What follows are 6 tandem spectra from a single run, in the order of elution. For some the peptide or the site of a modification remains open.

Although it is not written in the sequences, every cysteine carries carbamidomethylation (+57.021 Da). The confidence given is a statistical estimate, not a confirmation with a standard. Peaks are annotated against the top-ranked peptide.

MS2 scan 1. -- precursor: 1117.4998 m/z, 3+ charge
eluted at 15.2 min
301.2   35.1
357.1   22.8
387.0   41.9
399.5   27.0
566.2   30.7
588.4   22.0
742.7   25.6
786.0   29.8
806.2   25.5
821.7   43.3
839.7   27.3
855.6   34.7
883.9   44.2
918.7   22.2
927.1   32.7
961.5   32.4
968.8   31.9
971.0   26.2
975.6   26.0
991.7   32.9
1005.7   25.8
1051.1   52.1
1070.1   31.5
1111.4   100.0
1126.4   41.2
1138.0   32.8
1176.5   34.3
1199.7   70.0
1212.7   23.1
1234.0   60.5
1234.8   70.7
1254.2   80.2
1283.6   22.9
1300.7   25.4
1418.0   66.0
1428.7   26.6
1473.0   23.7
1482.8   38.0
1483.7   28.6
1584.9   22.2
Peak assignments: 1212.7 y12+, 1428.7 y14+ +SE, 1051.1 y30+++, 961.5 b18++, 1234.0 b23++, 855.6 b24+++ +P, 1418.0 b27++ +AQA, 1473.0 b28-H2O++ or b28-NH3++, 1111.4 precursor-H2O+++
Leading candidate: AQAGKREEDSQSSSEESDSEEEAPAQAKPSGK isolated at M+1
Estimated probability: 0.55
Next best: -

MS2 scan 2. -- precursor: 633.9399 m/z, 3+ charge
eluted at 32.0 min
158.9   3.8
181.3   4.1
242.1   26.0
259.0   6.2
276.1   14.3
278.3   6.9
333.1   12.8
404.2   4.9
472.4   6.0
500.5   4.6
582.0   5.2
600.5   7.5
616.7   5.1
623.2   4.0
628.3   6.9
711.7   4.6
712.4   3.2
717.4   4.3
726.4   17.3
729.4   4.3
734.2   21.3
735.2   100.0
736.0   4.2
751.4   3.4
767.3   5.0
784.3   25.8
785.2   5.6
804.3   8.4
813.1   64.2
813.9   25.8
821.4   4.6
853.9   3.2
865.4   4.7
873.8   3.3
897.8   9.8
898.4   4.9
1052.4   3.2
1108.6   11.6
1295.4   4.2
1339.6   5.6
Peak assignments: 821.4 y7+, 1108.6 y10+ +EGT, 735.2 y13++ +GFR, 784.3 y14++ +V, 813.1 y15++ +G, 276.1 b2+ +DC, 333.1 b3+ +G, 804.3 y7-NH3+ or y15-H2O++, 628.3 precursor-H2O+++
Leading candidate: DCGVGFREGTCGAQ(deam)TQR
Estimated probability: 0.80
Next best: DCGVGFREGTCGAQTQ(deam)R (confidence 0.05)
The fragments leave the site open.

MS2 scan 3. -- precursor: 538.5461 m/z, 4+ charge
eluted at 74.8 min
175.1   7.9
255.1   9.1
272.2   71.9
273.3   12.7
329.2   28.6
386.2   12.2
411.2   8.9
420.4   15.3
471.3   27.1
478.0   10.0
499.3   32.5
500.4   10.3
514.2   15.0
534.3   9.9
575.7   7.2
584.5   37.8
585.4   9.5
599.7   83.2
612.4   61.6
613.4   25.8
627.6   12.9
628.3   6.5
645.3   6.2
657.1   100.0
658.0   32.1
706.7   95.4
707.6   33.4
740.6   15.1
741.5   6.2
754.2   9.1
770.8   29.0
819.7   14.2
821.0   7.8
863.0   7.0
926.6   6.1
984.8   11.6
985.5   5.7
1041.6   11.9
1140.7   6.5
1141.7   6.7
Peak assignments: 175.1 y1+ +R, 272.2 y2+ +P, 645.3 y5+ +MIE, 984.8 y8+ +PLE, 1140.7 y9+ +R, 599.7 y10++ +G, 657.1 y11++ +N(deam), 706.7 y12++ +V, 770.8 y13++ +K, 329.2 b3+ +RGN(deam), 386.2 b4+ +G, 499.3 b5+ +L, 612.4 b6+ +I, 740.6 b7+ +K, 420.4 b8++ +V, 478.0 b9++ +N(deam), 754.2 b14++, 819.7 b15++ +M, 627.6 b17+++ +IE, 255.1 y2-NH3+, 628.3 y5-NH3+, 926.6 a9+, 471.3 a5+ or y12+++, 514.2 y13+++ or y4+, 534.3 precursor-H2O++++, 500.4 b5+ M+1, 613.4 b6+ M+1, 741.5 b7+ M+1
Leading candidate: RGN(deam)GLIKVN(deam)GRPLEMIEPR
Estimated probability: 0.95
Next best: -

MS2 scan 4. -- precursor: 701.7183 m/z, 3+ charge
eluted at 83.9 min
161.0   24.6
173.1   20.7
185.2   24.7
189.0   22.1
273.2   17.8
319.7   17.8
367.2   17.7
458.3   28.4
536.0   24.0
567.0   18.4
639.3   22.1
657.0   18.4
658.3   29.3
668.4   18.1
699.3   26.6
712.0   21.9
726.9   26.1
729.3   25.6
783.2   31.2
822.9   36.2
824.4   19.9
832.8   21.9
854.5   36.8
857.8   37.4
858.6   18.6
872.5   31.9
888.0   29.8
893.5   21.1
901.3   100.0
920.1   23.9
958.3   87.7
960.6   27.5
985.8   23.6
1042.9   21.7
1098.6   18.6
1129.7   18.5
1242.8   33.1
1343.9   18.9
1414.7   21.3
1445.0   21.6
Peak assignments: 872.5 y7+, 1129.7 y9+ +EK, 1242.8 y10+ +L, 1343.9 y11+ +T, 1414.7 y12+ +A, 901.3 y16++, 189.0 b2+ +TS, 854.5 y7-H2O+, 161.0 a2+, 857.8 y15++ or b16++
Leading candidate: TSLSANNATLEKQLIELTR isolated at M+1
Estimated probability: 0.55
Next best: TSLSAN(deam)NATLEKQLIELTR (confidence 0.20); TSLSANN(deam)ATLEKQLIELTR (confidence 0.15)
Either deamidation, or the instrument picked a heavier isotope.

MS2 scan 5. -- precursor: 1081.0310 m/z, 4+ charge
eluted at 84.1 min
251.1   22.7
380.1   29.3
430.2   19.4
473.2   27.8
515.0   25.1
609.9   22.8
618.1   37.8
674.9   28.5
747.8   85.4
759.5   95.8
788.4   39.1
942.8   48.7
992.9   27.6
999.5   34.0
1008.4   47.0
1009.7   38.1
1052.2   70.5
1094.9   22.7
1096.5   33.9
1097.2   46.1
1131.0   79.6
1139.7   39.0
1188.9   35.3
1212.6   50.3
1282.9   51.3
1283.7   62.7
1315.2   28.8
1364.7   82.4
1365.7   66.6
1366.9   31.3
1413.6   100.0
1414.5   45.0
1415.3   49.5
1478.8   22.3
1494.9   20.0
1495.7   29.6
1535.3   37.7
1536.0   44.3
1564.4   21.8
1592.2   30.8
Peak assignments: 1008.4 y18++, 1094.9 y20++ +SS, 1131.0 y21++ +A, 1212.6 y22++ +Y, 1364.7 y25++ +TGF, 1413.6 y26++ +P, 942.8 y26+++, 759.5 b6+, 1139.7 b9+ +PPW, 1494.9 b12+ +LNQ, 747.8 b12++, 674.9 b11-H2O++, 380.1 b6++ or y7-H2O++
Leading candidate: SNSWRQPPWLNQPTGFYASSSVQDFSRPPPQLVSTSNR isolated at M+2
Estimated probability: 0.35
Next best: SNSWRQPPWLNQPTGFYASSSVQDFSRPPPQLVSTSN(deam)R isolated at M+1 (confidence 0.30); SNSWRQPPWLNQPTGFYASSSVQDFSRPPPQ(deam)LVSTSNR isolated at M+1 (confidence 0.10); SNSWRQPPWLNQPTGFYASSSVQ(deam)DFSRPPPQLVSTSNR isolated at M+1 (confidence 0.10)
Either deamidation, or the instrument picked a heavier isotope.

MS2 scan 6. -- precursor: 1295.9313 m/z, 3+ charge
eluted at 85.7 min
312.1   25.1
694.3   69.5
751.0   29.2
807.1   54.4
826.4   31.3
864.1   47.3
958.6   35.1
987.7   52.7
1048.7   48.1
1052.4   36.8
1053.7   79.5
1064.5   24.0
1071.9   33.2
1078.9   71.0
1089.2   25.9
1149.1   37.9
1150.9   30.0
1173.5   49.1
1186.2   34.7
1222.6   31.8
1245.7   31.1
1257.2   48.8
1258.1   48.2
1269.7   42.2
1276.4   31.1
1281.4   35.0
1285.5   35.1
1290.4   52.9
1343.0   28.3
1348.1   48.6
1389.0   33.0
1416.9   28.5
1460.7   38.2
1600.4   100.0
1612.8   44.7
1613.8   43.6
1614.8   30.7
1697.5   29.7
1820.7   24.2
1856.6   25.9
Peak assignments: 312.1 y2+ +HR, 826.4 y6+, 1053.7 y8+ +VQ, 1612.8 y12+, 807.1 y12++, 1078.9 y17++, 987.7 b16++, 1343.0 b22++, 1416.9 b23++ +F, 1820.7 y29-NH3++, 1613.8 y12+ M+1
Leading candidate: DLIDNSFNRYTFNEDEGELPEWFVQEEKQHR isolated at M+1
Estimated probability: 0.65
Next best: DLIDNSFNRYTFNEDEGELPEWFVQ(deam)EEKQHR (confidence 0.10)
Either deamidation, or the instrument picked a heavier isotope.

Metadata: Biological source: Homo sapiens. Sample details: strain: Huh7; material: cell lysate; treatment: immunoprecipitation with anti-PC4 antibody; extract: anti-PC4 immunoprecipitate. Protease: trypsin. The fragmentation method was HCD, and the measurements were made on Orbitrap Fusion. MS2 resolution: low (0.5 m/z tolerance).